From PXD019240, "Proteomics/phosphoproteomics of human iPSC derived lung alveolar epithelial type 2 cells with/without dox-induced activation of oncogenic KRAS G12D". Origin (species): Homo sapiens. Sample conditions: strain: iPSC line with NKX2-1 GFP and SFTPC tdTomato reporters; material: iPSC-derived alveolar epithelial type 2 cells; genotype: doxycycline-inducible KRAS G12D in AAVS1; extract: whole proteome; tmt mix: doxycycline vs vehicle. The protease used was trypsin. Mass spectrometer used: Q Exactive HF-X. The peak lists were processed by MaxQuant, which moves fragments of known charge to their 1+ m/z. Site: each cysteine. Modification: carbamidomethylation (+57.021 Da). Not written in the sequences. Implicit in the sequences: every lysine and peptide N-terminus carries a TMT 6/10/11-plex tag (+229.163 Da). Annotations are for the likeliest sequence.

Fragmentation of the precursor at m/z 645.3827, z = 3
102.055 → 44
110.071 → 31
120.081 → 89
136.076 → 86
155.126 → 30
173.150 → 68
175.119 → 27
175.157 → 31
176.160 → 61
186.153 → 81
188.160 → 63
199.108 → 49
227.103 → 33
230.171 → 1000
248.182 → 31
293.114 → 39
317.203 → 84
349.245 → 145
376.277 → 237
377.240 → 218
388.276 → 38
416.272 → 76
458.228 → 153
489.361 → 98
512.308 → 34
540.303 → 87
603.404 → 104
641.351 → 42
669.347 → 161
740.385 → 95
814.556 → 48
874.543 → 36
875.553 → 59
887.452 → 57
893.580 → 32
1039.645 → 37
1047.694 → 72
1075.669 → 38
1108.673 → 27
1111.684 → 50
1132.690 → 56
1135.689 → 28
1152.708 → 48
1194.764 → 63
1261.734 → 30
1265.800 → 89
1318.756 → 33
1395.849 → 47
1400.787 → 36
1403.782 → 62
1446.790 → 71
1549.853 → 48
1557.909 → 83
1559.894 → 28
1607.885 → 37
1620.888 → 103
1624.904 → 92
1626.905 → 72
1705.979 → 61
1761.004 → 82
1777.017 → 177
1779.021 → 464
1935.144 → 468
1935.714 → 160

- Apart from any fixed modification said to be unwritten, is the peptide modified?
  No, none to report.

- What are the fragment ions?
  102.055,immonium E
120.081,immonium F
136.076,immonium Y
230.171,cleaved tag
349.245,a1
376.277,y1
377.240,b1
489.361,y2
512.308,a2
540.303,b2
603.404,y3
641.351,a3
669.347,b3
740.385,b4
887.452,b5
1047.694,y5
1194.764,y6
1265.800,y7
1557.909,y9

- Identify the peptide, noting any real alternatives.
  {"FYEAFSKNLK": "very strong"}

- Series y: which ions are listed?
  y1, y2, y3, y5, y6, y7 and y9.